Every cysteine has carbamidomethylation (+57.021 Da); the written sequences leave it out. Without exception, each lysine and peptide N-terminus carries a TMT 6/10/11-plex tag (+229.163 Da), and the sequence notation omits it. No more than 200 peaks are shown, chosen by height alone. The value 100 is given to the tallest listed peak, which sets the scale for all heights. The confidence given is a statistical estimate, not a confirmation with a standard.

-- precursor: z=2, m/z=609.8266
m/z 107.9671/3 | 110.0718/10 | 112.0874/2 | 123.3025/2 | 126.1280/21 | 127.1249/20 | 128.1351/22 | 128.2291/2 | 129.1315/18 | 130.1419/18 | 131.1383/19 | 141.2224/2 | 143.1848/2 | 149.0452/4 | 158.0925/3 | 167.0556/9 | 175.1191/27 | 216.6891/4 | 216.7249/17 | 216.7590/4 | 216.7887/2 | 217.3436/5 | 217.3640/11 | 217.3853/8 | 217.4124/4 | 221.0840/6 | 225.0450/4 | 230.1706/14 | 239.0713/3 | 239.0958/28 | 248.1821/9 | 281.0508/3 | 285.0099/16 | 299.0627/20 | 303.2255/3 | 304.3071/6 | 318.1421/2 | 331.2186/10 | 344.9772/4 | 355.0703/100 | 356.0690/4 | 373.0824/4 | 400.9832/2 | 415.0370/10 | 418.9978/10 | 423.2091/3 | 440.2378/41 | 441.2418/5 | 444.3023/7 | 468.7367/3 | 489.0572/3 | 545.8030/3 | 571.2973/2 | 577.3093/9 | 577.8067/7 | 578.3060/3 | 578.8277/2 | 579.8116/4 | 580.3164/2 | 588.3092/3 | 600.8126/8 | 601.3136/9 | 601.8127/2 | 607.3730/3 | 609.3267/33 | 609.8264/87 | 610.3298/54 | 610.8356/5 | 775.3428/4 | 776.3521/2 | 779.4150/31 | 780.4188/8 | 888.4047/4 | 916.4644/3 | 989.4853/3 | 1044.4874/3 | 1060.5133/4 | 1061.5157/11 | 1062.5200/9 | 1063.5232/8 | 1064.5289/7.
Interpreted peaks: 110.0718 imm H, 112.0874 imm R-NH3, 126.1280 reporter ion, 127.1249 reporter ion, 128.1351 reporter ion, 129.1315 reporter ion, 130.1419 reporter ion, 131.1383 reporter ion, 158.0925 y1-NH3, 175.1191 y1, 230.1706 cleaved tag, 303.2255 a1, 331.2186 b1, 423.2091 y3-NH3, 440.2378 y3, 441.2418 y3 isotope, 444.3023 b2, 601.3136 p-NH3 2+, 601.8127 p-NH3 2+ isotope, 609.8264 p 2+, 610.3298 p 2+ isotope, 610.8356 p 2+ 2nd isotope, 775.3428 y6, 776.3521 y6 isotope, 779.4150 b5, 780.4188 b5 isotope
Top hit: TIYGDHQR, confident
Elemental formula: C50[13C]4H84N15[15N]O16; Theoretical neutral mass: 1217.6356 Da; Matched intensity: 50%; Bond coverage: 4 of 7; Protein match: Acetyl-coenzyme A synthetase (Acss1, D3ZZN3); Location: 502-509; Protein's organism: Rattus norvegicus; Order taken from the database: Y3-D5, H6-Q7

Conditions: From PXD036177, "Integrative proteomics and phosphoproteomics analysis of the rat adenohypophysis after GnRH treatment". Sample species: Rattus norvegicus. Recorded for this sample: material: adenohypophysis; multiplexed conditions: negative control and GnRH (gonadorelin) treated. The sample was digested using trypsin. The measurements used Q Exactive HF as the mass spectrometer and HCD for fragmentation.